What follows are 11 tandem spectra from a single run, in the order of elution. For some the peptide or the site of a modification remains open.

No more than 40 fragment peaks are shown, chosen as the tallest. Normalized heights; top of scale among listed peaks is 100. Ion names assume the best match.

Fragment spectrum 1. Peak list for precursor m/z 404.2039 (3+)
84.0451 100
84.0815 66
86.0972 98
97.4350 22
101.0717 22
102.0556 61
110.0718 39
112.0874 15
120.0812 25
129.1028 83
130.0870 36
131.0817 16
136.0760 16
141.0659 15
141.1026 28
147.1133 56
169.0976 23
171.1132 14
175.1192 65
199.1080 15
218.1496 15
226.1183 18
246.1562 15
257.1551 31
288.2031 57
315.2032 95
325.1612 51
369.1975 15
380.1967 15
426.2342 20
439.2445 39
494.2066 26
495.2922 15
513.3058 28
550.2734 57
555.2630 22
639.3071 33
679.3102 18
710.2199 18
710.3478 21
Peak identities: 175.1192 [y1] | 369.1975 [y3] | 555.2630 [y5] | 141.0659 [b2-H2O] | 639.3071 [b7-NH3] | 131.0817 [a2] | 84.0451 [Imm-Q-NH3] | 86.0972 [Imm-L/I] | 101.0717 [Imm-Q] | 110.0718 [Imm-H] | 112.0874 [Imm-R-NH3]
Matches:
1. GTAQGLQDAHGR [0.90]
Precursor mass error: +4.0 ppm

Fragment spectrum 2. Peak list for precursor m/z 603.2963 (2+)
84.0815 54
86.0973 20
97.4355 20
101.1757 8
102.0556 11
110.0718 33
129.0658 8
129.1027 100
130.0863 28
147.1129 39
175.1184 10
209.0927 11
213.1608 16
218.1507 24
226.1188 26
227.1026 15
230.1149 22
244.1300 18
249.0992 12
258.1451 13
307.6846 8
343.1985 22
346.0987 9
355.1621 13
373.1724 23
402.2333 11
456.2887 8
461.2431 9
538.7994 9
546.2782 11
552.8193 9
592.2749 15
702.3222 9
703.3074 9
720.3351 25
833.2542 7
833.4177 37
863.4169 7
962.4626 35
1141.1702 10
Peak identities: 147.1129 [y1] | 218.1507 [y2] | 592.2749 [y5] | 720.3351 [y6] | 833.4177 [y7] | 962.4626 [y8] | 244.1300 [b2] | 373.1724 [b3] | 129.1027 [y1-H2O] | 130.0863 [y1-NH3] | 702.3222 [y6-H2O] | 703.3074 [y6-NH3] | 226.1188 [b2-H2O] | 227.1026 [b2-NH3] | 355.1621 [b3-H2O] | 258.1451 [internal KE] | 84.0815 [Imm-K-NH3] | 86.0973 [Imm-L/I] | 102.0556 [Imm-E]
Matches:
1. DKEIQMNEAK [0.99]
Precursor mass error: +1.9 ppm

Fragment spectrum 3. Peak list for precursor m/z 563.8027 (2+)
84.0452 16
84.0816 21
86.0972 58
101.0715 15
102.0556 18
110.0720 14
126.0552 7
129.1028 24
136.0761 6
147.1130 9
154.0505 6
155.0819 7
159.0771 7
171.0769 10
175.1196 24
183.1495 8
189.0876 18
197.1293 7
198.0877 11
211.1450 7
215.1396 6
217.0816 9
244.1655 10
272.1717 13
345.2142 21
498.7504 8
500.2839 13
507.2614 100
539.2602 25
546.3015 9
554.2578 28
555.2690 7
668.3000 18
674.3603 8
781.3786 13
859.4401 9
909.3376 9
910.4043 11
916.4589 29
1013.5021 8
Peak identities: 175.1196 [y1] | 546.3015 [y5] | 674.3603 [y6] | 859.4401 [y8] | 916.4589 [y9] | 507.2614 [y10^2] | 211.1450 [b2] | 498.7504 [y10-NH3^2] | 183.1495 [a2] | 155.0819 [internal PG] | 84.0452 [Imm-Q-NH3] | 86.0972 [Imm-L/I] | 101.0715 [Imm-Q]
Matches:
1. LPGGQQNGSLR [0.99]
Precursor mass error: +1.6 ppm

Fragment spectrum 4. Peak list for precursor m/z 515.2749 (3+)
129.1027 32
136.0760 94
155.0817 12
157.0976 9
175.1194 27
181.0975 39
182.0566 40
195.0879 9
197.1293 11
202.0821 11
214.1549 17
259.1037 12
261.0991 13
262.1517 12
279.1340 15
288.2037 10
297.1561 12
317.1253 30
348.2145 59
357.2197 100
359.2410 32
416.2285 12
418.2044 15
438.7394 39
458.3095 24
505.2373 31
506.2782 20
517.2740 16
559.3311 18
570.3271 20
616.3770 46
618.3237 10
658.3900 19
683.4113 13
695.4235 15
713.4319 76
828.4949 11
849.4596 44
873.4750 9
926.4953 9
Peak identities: 175.1194 [y1] | 262.1517 [y2] | 505.2373 [y4] | 618.3237 [y5] | 570.3271 [b5] | 683.4113 [b6] | 926.4953 [b8]
Matches:
1. KAQELIENINESR [0.90]
Precursor mass error: +1.7 ppm

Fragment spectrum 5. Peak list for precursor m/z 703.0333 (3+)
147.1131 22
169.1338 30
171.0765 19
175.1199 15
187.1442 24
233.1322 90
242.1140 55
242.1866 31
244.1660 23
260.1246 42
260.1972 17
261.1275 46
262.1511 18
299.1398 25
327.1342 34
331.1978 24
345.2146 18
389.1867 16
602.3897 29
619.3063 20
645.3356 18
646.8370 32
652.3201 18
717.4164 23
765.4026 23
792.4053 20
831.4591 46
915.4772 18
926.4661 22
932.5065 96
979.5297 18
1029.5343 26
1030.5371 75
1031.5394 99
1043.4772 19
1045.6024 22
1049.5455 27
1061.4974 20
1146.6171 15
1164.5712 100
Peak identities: 147.1131 [y1] | 260.1972 [y2] | 187.1442 [y3^2] | 602.3897 [y6] | 717.4164 [y7] | 831.4591 [y8] | 932.5065 [y9] | 261.1275 [b2] | 389.1867 [b3] | 1061.4974 [b10] | 242.1866 [y2-H2O] | 915.4772 [y9-NH3] | 1043.4772 [b10-H2O] | 233.1322 [a2]
Matches:
1. M(ox)IQDGKGDVTITNDGATILK at M+1 [0.90]

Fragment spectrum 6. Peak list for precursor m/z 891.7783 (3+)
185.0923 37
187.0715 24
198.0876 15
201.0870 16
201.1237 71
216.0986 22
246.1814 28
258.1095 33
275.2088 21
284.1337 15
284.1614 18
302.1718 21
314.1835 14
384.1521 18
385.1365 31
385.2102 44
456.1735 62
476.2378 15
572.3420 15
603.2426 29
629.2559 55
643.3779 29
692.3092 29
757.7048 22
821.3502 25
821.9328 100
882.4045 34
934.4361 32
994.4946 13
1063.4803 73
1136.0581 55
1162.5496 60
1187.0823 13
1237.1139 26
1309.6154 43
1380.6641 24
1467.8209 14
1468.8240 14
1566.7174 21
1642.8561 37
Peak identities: 275.2088 [y2] | 572.3420 [y5] | 643.3779 [y6] | 1642.8561 [y15] | 821.9328 [y15^2] | 994.4946 [y18^2] | 1136.0581 [y20^2] | 1237.1139 [y22^2] | 201.1237 [b2] | 302.1718 [b3] | 284.1614 [b3-H2O] | 385.2102 [b4-H2O] | 629.2559 [internal PWTED]
Matches:
1. TVTTPWTEDPRLFADQGDAPAEKK [0.90]
Precursor mass error: +1.8 ppm
Likely also present: QSGEAFVELESEDDVK [z=2] - 216.0986 [b2] | 246.1814 [y2] | 476.2378 [y4] | 692.3092 [y6] | 821.3502 [y7] | 934.4361 [y8] | 1063.4803 [y9] | 1162.5496 [y10] | 1309.6154 [y11] | 1380.6641 [y12] | 1566.7174 [y14]

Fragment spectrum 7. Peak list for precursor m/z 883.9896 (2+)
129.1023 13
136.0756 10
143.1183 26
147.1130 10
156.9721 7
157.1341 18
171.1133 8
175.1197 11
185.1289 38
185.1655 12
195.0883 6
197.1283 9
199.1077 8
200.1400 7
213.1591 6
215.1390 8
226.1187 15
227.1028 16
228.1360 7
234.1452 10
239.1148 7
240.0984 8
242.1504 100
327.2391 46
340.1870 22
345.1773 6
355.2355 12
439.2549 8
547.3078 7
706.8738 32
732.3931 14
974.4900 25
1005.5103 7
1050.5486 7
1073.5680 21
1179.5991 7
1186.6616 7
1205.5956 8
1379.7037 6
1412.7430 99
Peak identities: 147.1130 [y1] | 234.1452 [y2] | 547.3078 [y5] | 732.3931 [y7] | 974.4900 [y9] | 1073.5680 [y10] | 1412.7430 [y13] | 706.8738 [y13^2] | 185.1289 [b2] | 242.1504 [b3] | 355.2355 [b4] | 129.1023 [y1-H2O] | 345.1773 [y3-H2O] | 157.1341 [a2] | 327.2391 [a4] | 143.1183 [internal LG-CO] | 171.1133 [internal LG] | 185.1655 [internal LV-CO] | 199.1077 [internal PE-CO] | 213.1591 [internal LV] | 227.1028 [internal PE] | 340.1870 [internal IPE] | 439.2549 [internal PELV]
Matches:
1. ALGIPELVNQGQALESK [0.99]
Precursor mass error: +4.1 ppm

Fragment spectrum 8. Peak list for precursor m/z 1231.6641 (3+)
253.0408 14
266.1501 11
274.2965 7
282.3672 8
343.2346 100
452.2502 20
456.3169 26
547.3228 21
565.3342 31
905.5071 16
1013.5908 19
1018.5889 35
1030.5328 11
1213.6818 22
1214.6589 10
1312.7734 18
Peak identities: 343.2346 [y3] | 456.3169 [y4] | 1013.5908 [y9] | 1213.6818 [y11] | 565.3342 [b6] | 905.5071 [b10] | 1018.5889 [b11] | 547.3228 [b6-H2O] | 266.1501 [internal PPA] | 452.2502 [internal PPASV]
Matches:
1. LPPASVPATALPSTLQFSQQSQMVEASTQLQIPVK [0.60]

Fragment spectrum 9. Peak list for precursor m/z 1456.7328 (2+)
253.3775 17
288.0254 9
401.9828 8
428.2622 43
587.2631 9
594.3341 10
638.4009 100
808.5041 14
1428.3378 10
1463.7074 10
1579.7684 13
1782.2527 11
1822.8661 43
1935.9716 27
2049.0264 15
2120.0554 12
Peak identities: 428.2622 [y4] | 638.4009 [y6] | 808.5041 [y8] | 1822.8661 [y18] | 1935.9716 [y19] | 2049.0264 [y20]
Matches:
1. MTEFGNLALIDQDAGEENGVAVPLPGVR [0.60]

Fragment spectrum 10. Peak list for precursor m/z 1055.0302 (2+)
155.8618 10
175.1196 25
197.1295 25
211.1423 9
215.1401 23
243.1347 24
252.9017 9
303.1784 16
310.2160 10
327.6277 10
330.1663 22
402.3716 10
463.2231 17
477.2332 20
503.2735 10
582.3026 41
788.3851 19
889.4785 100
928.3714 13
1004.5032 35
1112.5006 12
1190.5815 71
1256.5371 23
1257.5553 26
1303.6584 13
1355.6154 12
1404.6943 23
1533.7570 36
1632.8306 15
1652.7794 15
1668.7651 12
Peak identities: 175.1196 [y1] | 889.4785 [y8] | 1004.5032 [y9] | 1190.5815 [y10] | 1303.6584 [y11] | 1404.6943 [y12] | 1533.7570 [y13] | 1632.8306 [y14] | 215.1401 [b2] | 330.1663 [b3] | 477.2332 [b4] | 197.1295 [b2-H2O] | 788.3851 [b7-H2O] | 211.1423 [internal PL] | 463.2231 [internal TDFV]
Matches:
1. LTDFVETIWDPLSTSQTR [0.99]
Precursor mass error: +1.5 ppm

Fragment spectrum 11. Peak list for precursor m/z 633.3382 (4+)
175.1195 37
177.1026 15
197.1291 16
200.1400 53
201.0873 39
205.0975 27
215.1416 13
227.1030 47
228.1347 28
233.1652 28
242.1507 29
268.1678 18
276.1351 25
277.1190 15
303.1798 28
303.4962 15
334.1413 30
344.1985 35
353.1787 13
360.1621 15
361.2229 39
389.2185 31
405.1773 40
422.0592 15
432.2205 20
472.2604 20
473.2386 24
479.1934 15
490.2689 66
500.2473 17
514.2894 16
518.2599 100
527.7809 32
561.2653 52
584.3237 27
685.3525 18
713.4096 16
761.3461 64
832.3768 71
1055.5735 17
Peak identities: 175.1195 [y1] | 303.1798 [y2] | 432.2205 [y3] | 561.2653 [y4] | 761.3461 [y6] | 832.3768 [y7] | 228.1347 [b2] | 685.3525 [b6] | 527.7809 [b9^2] | 584.3237 [b10^2] | 200.1400 [a2] | 242.1507 [internal AVA] | 389.2185 [internal QLF]
Matches:
1. NLDKDVLQQLFLTAVAEAEEQR [0.90]
Precursor mass error: +6.4 ppm

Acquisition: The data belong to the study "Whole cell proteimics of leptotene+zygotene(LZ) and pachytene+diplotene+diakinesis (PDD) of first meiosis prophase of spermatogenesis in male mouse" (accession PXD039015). The biological source of the sample is Mus musculus. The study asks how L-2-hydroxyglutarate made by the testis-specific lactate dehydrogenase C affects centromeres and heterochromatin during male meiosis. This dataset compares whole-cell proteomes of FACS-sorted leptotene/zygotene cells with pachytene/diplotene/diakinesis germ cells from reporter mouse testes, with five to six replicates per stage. Proteolysis: trypsin. Run on Q Exactive Plus, fragmented with HCD.